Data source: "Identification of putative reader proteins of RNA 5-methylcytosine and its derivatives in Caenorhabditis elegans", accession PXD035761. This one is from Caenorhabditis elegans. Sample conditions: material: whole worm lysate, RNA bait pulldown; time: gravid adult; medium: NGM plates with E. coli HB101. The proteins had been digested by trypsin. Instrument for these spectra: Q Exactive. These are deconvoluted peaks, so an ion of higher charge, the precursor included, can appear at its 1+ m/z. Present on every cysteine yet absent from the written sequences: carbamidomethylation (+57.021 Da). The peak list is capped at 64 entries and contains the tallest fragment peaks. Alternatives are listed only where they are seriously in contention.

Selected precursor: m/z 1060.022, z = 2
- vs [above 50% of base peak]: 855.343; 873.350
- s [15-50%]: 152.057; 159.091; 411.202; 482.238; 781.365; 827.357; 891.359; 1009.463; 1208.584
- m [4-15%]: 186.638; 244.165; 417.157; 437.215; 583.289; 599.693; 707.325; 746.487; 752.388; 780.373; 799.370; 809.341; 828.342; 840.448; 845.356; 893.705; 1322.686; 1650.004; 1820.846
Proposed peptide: [Gln->pyro-Glu]-QIWATNTITVSDVDYNAPK - 90%
Modified residues: cyclisation to pyroglutamate on the N-terminus | Elemental formula: C95H143N23O32 | Theoretical neutral mass: 2118.0269 Da | Share of listed intensity explained: 27% | Backbone bonds with an ion: 6 of 18 | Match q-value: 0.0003 | From protein: Piwi domain-containing protein (csr-1, H2KZD5) | Protein positions: 441-459 | Order not fixed by the main ion series: Q1-W3, N6-I8, T9-V13, D14-A17, P18-K19
Identified fragments:
* 411.202 = b3
* 1208.584 = y11
* 159.091 = immonium W
* 482.238 = b4
* 780.373 = b7-H2O
* 583.289 = b5
* 707.325 = y6
* 244.165 = y2